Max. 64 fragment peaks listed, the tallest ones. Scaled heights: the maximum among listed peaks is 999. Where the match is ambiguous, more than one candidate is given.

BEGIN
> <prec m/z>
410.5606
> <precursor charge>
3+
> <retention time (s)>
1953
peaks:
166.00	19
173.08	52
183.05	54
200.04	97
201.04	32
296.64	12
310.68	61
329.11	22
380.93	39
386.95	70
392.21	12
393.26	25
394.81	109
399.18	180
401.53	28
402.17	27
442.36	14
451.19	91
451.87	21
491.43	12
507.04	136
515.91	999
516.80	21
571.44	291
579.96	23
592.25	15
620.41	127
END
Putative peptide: AQEIPVTGMRK
Conf.: very high, 99%
Next best: none close
Precursor error: +0.1 ppm | Share of listed intensity explained: 74% | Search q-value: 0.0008 | Protein: Dihydrolipoyllysine-residue acetyltransferase component of acetoin cleaving system (acoC, O31550) | Residues: 171-181 | Observed mass: 1228.660 Da | Order taken from the database: P5-V6, T7-G8, M9-K11
Interpreted peaks: 592.25 y5 | 394.81 y7^2 | 451.19 y8^2 | 515.91 y9^2 | 579.96 y10^2 | 200.04 b2 | 329.11 b3 | 399.18 b8^2 | 507.04 y9-18^2 | 183.05 b2-17 | 620.41 b6-18 | 310.68 b6-18^2

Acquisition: Sample organism: Bacillus subtilis subsp. subtilis str. 168. Sample conditions: strain: 168 trp+; material: cells; extract: Lys-C digest; method: LTQ Orbitrap Elite, CID. The peptide ions were fragmented by CID. Fragment tolerance: 0.5 m/z.